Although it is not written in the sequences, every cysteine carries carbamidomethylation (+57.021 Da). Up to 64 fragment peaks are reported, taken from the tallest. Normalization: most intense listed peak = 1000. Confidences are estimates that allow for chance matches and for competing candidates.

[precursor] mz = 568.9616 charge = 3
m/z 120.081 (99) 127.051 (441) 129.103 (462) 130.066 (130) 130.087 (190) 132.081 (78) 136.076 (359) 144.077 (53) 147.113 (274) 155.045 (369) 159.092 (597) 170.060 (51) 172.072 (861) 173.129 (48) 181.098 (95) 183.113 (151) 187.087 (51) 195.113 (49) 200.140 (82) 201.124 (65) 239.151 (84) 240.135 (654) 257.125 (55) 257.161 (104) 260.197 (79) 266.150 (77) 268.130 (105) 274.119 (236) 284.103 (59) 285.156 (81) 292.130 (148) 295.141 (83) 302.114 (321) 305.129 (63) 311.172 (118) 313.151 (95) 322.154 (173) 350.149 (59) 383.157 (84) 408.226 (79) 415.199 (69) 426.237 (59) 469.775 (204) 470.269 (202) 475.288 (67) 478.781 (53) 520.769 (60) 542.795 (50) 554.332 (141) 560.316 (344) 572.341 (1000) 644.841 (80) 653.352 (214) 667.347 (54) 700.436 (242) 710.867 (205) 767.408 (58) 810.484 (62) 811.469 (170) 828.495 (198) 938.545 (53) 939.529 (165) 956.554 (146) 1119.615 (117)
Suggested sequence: GNLDWYQQKPGGTIK - 0.99
Chemical formula: C77H117N21O23 | Calculated monoisotopic mass: 1703.8631 Da | Error: -0.1 ppm | Cleavages seen: 11 of 14 | Order taken from the database: G1-N2, G11-T13
Marked peaks: 129.103 y1-H2O, 130.087 y1-NH3, 136.076 imm. Y, 144.077 a2, 147.113 y1, 155.045 b2-NH3, 159.092 imm. W, 172.072 b2, 201.124 y4-NH3++, 257.125 int(QQ), 257.161 a3, 260.197 y2, 268.130 b3-NH3, 274.119 int(DW-CO), 285.156 b3, 292.130 int(YQ), 302.114 int(DW), 313.151 int(PGGT), 322.154 int(WY-CO), 350.149 int(WY), 383.157 b4-NH3, 415.199 int(LDW), 426.237 int(PGGTI), 469.775 y9-H2O++, 470.269 y9-NH3++, 475.288 y5, 478.781 y9++, 554.332 y6-H2O, 560.316 y10++, 572.341 y6, 644.841 y11-NH3++, 653.352 y11++, 700.436 y7, 710.867 y12++, 767.408 y13++, 810.484 y8-H2O, 811.469 y8-NH3, 828.495 y8, 938.545 y9-H2O, 939.529 y9-NH3, 956.554 y9, 1119.615 y10

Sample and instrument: Proteins were proteolysed with trypsin. These are HCD spectra acquired on Q Exactive HF.